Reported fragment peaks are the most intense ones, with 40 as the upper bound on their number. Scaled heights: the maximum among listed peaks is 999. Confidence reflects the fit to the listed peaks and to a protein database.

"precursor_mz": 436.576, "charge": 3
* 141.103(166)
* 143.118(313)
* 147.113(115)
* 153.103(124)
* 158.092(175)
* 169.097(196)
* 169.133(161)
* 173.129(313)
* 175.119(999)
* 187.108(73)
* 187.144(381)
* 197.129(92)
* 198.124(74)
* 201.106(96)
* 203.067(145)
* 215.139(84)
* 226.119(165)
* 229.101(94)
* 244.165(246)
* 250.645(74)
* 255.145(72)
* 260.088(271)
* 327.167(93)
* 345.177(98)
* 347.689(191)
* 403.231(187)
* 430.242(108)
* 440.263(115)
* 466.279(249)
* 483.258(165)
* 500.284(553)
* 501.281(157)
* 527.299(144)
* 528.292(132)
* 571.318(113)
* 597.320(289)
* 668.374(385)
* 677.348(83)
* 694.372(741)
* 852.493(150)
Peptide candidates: {"LKSDGIPMYKR": "85%", "none of these": "15%"}
Modified residues: none | Molecular formula: C58H98N16O16S | Calculated monoisotopic mass: 1306.7067 Da | Intensity explained: 38% | Backbone bonds with an ion: 4 of 10
Assigned peaks:
* 141.103(166) "n/a"
* 143.118(313) "n/a"
* 147.113(115) "n/a"
* 153.103(124) "n/a"
* 158.092(175) "y1-NH3+"
* 169.097(196) "n/a"
* 169.133(161) "n/a"
* 173.129(313) "n/a"
* 175.119(999) "y1+"
* 187.108(73) "n/a"
* 187.144(381) "n/a"
* 197.129(92) "n/a"
* 198.124(74) "n/a"
* 201.106(96) "n/a"
* 203.067(145) "n/a"
* 215.139(84) "n/a"
* 226.119(165) "n/a"
* 229.101(94) "n/a"
* 244.165(246) "n/a"
* 250.645(74) "n/a"
* 255.145(72) "n/a"
* 260.088(271) "int. SDG"
* 327.167(93) "n/a"
* 345.177(98) "n/a"
* 347.689(191) "y5++"
* 403.231(187) "n/a"
* 430.242(108) "n/a"
* 440.263(115) "n/a"
* 466.279(249) "y3+"
* 483.258(165) "b5-H2O+"
* 500.284(553) "n/a"
* 501.281(157) "n/a"
* 527.299(144) "n/a"
* 528.292(132) "n/a"
* 571.318(113) "n/a"
* 597.320(289) "y4+"
* 668.374(385) "n/a"
* 677.348(83) "y5-NH3+"
* 694.372(741) "y5+"
* 852.493(150) "n/a"

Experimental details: Sample source (organism): Equus caballus. Digested with trypsin. These are HCD spectra.